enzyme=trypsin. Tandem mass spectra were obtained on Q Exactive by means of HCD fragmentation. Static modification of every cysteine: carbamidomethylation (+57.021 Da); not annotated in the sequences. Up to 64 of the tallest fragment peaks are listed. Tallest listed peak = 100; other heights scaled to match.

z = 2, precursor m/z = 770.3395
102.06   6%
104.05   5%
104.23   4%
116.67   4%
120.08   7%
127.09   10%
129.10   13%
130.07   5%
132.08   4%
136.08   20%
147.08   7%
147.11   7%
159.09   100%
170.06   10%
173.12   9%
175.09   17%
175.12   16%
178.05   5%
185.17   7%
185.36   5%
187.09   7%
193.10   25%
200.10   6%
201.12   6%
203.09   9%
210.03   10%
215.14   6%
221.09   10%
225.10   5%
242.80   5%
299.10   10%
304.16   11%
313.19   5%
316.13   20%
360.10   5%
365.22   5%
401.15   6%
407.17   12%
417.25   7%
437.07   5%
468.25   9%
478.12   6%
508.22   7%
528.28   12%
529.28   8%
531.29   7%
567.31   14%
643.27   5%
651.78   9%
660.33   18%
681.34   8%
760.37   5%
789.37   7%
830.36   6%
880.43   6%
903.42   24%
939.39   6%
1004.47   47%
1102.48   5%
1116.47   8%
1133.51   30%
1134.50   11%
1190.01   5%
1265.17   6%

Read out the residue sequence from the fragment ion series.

For the precursor at m/z 770.3395 in charge state 2+, the neutral mass is 1538.664 Da.

The y series is read from the C-terminus and starts from water plus a proton (19.018):
y1 175.12: +156.10 = R
y2 304.16: +129.04 = E
y3 417.25: +113.09 = L/I
y4 531.29: +114.04 = N
y5 660.33: +129.04 = E
y6 789.37: +129.04 = E
y7 903.42: +114.05 = N
y8 1004.47: +101.05 = T
y9 1133.51: +129.04 = E
What remains between the final y ion and the whole peptide (MH+)? 406.16 = an open gap

The b-ion series, read from the N-terminus, with a start of 1.007 (one proton):
b2 221.09: +220.08 = a gap that could be G + Y
b3 407.17: +186.08 = W

Partial sequence: <220.08>WETNEENLER. I and L are not distinguished.

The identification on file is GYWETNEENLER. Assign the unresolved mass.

The gap of 220.08 is GY, calculated 220.085.
Peptide mass: 1538.664 Da (calculated).

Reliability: near certain, 99%
Fragment assignments: 159.09 is imm(W); 1004.47 is y8+; 1133.51 is y9+; 193.10 is a2+; 903.42 is y7+; 316.13 is int(WE); 136.08 is imm(Y); 660.33 is y5+; 175.12 is y1+; 407.17 is b3+; 304.16 is y2+; 221.09 is b2+; 651.78 is y10-NH3++; 1116.47 is y9-NH3+; 531.29 is y4+; 789.37 is y6+; 417.25 is y3+; 102.06 is imm(E)